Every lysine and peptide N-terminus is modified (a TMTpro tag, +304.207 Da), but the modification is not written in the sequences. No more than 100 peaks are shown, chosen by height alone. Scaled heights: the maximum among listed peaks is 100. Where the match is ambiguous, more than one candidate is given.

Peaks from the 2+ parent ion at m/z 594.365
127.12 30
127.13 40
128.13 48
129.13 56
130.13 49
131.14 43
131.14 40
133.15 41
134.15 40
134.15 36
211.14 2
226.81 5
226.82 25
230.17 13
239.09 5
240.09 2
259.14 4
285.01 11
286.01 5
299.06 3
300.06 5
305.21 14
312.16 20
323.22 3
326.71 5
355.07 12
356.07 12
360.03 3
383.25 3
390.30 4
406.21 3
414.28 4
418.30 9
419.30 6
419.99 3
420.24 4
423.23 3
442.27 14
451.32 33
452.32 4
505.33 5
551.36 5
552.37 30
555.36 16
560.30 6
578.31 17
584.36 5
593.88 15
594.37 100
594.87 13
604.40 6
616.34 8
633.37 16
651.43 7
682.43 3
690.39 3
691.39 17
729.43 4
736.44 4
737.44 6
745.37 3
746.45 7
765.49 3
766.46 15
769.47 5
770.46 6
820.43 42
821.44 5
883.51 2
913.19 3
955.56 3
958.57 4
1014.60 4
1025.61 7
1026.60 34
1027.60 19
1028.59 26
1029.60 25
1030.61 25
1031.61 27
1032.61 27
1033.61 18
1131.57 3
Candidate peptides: {"HLPLFTR": 0.65, "none of these": 0.35}
Precursor neutral mass: 1186.715 Da
Ion assignments: {"129.13": "reporter ion", "130.13": "reporter ion", "128.13": "reporter ion", "131.14": "reporter ion", "133.15": "reporter ion", "131.14": "reporter ion", "134.15": "reporter ion", "127.13": "reporter ion", "134.15": "reporter ion", "127.12": "reporter ion", "633.37": "y5", "555.36": "b2", "442.27": "b1", "305.21": "intact tag", "616.34": "y5-NH3", "746.45": "y6", "414.28": "a1", "259.14": "y2-NH3", "383.25": "b4++", "765.49": "b4", "406.21": "y3-NH3", "423.23": "y3"}
Likely interfering peptide: DGTLEPVDVTK/3 at m/z 594.68, with y1 451.32, y2 552.37, b3 578.31, y3 651.43, b4 691.39, y4 766.46, b5 820.43

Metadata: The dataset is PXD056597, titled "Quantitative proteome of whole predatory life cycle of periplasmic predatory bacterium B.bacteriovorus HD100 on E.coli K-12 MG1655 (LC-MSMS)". The sample was taken from Bdellovibrio bacteriovorus HD100. The sample: strain: HD100 and K-12 MG1655; material: cell pellet; genotype: wild type; medium: Ca/HEPES buffer. The protease here was trypsin. Instrument for these spectra: Orbitrap Fusion Lumos.